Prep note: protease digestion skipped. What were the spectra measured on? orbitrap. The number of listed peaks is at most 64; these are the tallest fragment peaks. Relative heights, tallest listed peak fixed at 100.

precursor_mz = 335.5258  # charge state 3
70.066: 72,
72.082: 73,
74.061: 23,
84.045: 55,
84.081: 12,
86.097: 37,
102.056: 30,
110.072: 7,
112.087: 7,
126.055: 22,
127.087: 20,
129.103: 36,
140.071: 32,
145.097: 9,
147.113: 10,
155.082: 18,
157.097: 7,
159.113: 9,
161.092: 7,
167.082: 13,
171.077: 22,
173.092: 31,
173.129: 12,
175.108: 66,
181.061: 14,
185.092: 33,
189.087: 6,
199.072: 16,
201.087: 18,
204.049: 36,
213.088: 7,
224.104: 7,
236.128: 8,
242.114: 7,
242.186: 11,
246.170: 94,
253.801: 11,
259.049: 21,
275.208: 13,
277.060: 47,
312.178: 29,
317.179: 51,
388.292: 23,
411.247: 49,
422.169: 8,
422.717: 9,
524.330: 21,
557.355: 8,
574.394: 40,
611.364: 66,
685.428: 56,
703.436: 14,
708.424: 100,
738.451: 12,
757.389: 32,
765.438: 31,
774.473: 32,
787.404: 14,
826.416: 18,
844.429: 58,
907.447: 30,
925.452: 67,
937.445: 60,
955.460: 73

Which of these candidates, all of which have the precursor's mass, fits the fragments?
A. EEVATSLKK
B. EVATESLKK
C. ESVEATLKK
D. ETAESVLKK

Pick D, ETAESVLKK.

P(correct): 99%
Ion assignments: imm(V) = 72.082 | y1 2+ = 74.061 | imm(E-H2O) = 84.045 | imm(K-NH3) = 84.081 | imm(L/I) = 86.097 | a1 = 102.056 | y1-H2O = 129.103 | y1 = 147.113 | b2-H2O = 213.088 | y2 = 275.208 | y3 = 388.292 | y5 = 574.394 | y6-H2O = 685.428 | y6 = 703.436 | y7 = 774.473